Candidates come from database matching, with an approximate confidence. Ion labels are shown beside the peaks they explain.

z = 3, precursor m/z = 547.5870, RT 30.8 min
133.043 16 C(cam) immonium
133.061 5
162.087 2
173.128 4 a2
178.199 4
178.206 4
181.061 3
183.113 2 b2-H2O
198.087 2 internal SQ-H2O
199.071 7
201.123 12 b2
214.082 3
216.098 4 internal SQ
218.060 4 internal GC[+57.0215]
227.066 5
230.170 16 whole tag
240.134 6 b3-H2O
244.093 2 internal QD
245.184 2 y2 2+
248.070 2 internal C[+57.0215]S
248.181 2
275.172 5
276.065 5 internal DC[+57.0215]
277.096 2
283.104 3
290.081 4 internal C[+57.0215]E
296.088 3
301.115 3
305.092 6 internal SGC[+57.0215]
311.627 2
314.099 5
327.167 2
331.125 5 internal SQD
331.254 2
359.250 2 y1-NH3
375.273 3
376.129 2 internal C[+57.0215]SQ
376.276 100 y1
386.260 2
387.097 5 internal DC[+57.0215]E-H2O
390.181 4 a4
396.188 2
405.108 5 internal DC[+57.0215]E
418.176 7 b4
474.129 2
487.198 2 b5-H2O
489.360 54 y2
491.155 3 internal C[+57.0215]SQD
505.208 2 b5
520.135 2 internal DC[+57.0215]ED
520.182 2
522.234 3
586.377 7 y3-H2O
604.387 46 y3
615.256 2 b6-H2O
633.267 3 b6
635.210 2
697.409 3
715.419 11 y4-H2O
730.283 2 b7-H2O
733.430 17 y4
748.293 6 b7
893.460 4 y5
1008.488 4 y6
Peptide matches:
  LSGC[+57.0215]SQDC[+57.0215]EDLK[+229.1629]: 0.99
PTMs: carbamidomethylation on C4, carbamidomethylation on C8 and a TMT 6/10/11-plex tag on K12
Chemical formula: C62[13C]4H110N17[15N]O26S2
Calculated monoisotopic mass: 1639.7385 Da
Precursor mass error: +0.4 ppm
Matched intensity: 83%
Cleavages seen: 9 of 11
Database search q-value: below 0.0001
Protein: Prolow-density lipoprotein receptor-related protein 1 (Lrp1, Q91ZX7)
Protein positions: 2950-2961
Precursor neutral mass: 1639.739 Da
Order taken from the database: L1-S2, G3-C4

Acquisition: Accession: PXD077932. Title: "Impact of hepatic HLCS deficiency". The sample derives from Mus musculus. The sample: run type: fraction series; material: liver; genotype: Hlcs floxed; time: 24 h fasted; tmt mix: eGFP-injected control and iCre-injected Hlcs liver knockout; fraction: 14. Proteins were digested with trypsin. Which instrument and fragmentation? Orbitrap Fusion Lumos and HCD.